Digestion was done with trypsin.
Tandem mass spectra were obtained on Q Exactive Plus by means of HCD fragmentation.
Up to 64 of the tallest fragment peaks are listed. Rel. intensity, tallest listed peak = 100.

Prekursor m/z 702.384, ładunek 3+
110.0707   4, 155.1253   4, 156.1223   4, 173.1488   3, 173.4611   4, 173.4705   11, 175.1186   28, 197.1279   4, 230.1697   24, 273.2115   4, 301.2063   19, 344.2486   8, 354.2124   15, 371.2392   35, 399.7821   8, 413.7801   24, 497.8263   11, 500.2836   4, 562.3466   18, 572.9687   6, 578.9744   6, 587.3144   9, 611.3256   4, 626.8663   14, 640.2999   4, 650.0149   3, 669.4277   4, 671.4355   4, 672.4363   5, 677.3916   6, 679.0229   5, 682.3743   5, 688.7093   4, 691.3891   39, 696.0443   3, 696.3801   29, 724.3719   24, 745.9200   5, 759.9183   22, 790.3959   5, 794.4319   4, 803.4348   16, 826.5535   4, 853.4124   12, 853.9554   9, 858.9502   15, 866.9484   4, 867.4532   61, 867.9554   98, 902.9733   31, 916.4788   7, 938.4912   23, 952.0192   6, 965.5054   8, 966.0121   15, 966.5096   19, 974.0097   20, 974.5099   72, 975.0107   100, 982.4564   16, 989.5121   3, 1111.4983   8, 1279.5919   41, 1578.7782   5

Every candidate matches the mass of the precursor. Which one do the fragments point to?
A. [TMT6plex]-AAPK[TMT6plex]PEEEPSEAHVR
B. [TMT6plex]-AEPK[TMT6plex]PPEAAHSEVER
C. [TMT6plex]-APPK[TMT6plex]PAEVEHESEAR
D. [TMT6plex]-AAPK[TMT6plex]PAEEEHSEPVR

Selected: D, [TMT6plex]-AAPK[TMT6plex]PAEEEHSEPVR. Ion matches (b and y): 11 for A, 4 for B, 4 for C and 24 for D.

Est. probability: 99%
Annotation:
175.12 → y1
371.24 → y3
500.28 → y4
587.31 → y5
724.37 → y6
853.41 → y7
982.46 → y8
1111.50 → y9
1279.59 → y11
640.30 → y11^2+
867.45 → y13^2+
902.97 → y14^2+
301.21 → b1
826.55 → b4
413.78 → b4^2+
497.83 → b6^2+
562.35 → b7^2+
626.87 → b8^2+
691.39 → b9^2+
759.92 → b10^2+
803.43 → b11^2+
867.96 → b12^2+
916.48 → b13^2+
966.01 → b14^2+
354.21 → y3-17
794.43 → b11-18^2+
858.95 → b12-18^2+
273.21 → a1
344.25 → a2
696.38 → precursor-18^3+
197.13 → internal-PV
110.07 → imm(H)
230.17 → cleaved tag
966.51 → b14^2+ isotope